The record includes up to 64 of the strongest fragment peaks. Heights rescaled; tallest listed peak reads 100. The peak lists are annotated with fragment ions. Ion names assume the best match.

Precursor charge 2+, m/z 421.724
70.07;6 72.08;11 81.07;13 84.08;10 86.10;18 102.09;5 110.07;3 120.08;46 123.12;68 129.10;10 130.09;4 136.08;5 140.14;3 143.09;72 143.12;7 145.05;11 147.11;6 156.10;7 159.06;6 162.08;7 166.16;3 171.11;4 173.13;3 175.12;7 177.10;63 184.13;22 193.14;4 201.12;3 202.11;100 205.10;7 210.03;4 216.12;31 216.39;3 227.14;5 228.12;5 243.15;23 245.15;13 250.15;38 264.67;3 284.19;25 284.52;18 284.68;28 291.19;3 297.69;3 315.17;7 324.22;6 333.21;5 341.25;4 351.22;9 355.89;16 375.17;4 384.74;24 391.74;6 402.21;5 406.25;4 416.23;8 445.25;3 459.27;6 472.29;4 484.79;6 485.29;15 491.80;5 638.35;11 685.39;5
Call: unassigned
Measured neutral mass: 841.433 Da

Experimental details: Enzyme used for proteolysis: trypsin. MS instrument: Q Exactive HF-X | fragmentation: HCD.